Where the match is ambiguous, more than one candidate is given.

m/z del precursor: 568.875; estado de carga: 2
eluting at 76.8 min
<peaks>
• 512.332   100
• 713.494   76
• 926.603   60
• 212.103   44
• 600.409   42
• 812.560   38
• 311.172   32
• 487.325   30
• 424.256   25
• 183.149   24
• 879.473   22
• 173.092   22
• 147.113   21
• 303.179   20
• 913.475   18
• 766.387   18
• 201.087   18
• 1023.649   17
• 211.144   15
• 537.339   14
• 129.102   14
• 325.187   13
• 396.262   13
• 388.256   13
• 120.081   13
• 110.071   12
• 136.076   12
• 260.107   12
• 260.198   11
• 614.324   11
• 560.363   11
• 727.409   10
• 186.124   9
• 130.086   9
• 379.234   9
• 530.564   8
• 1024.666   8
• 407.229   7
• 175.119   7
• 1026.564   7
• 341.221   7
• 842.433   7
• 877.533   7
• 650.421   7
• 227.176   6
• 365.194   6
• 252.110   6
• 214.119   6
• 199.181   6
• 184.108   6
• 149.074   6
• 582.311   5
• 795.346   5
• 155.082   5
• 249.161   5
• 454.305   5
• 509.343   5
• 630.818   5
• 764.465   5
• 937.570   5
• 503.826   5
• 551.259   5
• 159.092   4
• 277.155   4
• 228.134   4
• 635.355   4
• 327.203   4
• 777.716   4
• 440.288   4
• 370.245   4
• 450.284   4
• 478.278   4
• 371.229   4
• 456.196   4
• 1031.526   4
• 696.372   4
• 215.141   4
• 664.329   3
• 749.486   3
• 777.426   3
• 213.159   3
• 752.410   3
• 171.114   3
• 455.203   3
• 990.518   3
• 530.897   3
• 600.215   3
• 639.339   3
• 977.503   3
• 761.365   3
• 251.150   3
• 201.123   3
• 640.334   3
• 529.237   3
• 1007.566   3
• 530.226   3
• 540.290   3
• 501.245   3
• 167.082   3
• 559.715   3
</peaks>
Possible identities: {"LPNVLIVQLK": "99%"}
Chemical formula: C54H97N13O13 | Bond coverage: 9 of 9 | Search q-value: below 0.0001 | From protein: Ubiquitin carboxyl-terminal hydrolase 19 (Usp19, Q3UJD6) | Residues: 1141-1150 | Protein's organism: Mus musculus | Measured neutral mass: 1135.735 Da
Peak identities: {"y1-H2O": 129.102, "y1-NH3": 130.086, "y1": 147.113, "a2": 183.149, "int. PN-CO": 184.108, "int. NV-CO": 186.124, "int. LI-CO": 199.181, "b2": 211.144, "int. PN": 212.103, "int. VL": 213.159, "int. NV": 214.119, "int. LI": 227.176, "int. VQ": 228.134, "y2": 260.198, "int. PNV": 311.172, "b3": 325.187, "int. NVL": 327.203, "int. IVQ": 341.221, "y3-H2O": 370.245, "y3-NH3": 371.229, "y3": 388.256, "a4": 396.262, "b4-NH3": 407.229, "b4": 424.256, "int. NVLI": 440.288, "int. LIVQ": 454.305, "y4": 487.325, "a5": 509.343, "y9++": 512.332, "b5": 537.339, "precursor-NH3++": 560.363, "y5": 600.409, "b6": 650.421, "y6": 713.494, "b7": 749.486, "y7": 812.560, "y8": 926.603, "y9": 1023.649}

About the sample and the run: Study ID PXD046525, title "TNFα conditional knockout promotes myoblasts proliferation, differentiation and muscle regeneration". Taxonomy: Mus musculus. The study asks how loss of TNFα in muscle affects myoblast differentiation and which proteins in the TNFα pathway change. Primary myoblasts from floxed control and TNFα conditional knockout mice were differentiated for 2 days, and their nuclear and cytoplasmic proteins were profiled separately. Recorded for this sample: material: primary myoblasts; genotype: floxed control (Tnf flox); time: 2 days differentiation; extract: cytoplasmic protein fraction. The digest was prepared with trypsin. The spectra come from Orbitrap Exploris 480, and fragmentation was by HCD.